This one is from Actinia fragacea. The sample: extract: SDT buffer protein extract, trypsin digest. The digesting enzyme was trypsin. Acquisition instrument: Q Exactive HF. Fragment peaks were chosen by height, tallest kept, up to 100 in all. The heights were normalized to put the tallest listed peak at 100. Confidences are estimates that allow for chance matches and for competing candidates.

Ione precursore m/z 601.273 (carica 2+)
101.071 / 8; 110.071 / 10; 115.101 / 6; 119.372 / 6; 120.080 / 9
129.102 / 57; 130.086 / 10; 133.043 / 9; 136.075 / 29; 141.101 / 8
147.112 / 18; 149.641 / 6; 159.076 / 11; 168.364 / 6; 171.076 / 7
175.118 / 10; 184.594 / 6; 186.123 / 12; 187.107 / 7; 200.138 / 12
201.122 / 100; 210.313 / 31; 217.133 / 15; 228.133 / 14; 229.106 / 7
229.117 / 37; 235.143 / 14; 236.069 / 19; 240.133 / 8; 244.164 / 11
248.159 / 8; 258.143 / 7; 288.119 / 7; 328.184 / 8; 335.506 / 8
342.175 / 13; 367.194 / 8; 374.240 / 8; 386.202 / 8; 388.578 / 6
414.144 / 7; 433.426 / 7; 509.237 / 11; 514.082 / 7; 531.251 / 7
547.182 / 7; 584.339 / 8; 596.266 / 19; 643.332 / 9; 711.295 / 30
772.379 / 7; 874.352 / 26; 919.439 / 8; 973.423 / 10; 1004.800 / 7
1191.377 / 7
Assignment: DIVYN(+0.98)SC(+57.02)TTK - confident
Modified residues: deamidation on N5 and carbamidomethylation on C7
Formula: C50H80N12O20S
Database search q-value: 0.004
From protein: Epididymal sperm-binding protein 1-like (LOC116287957, A0A6P8HCV8)
Order not fixed by the main ion series: D1-I2, C7-T8
Fragment matches: 147.112 = y1 +K | 248.159 = y2 +T | 509.237 = y4 +C(+57.02)T | 596.266 = y5 +S | 711.295 = y6 +N(+0.98) | 874.352 = y7 +Y | 973.423 = y8 +V | 229.117 = b2 +DI | 328.184 = b3 +V | 129.102 = y1-H2O | 130.086 = y1-NH3 | 201.122 = a2 | 133.043 = imm. C(cam) | 136.075 = imm. Y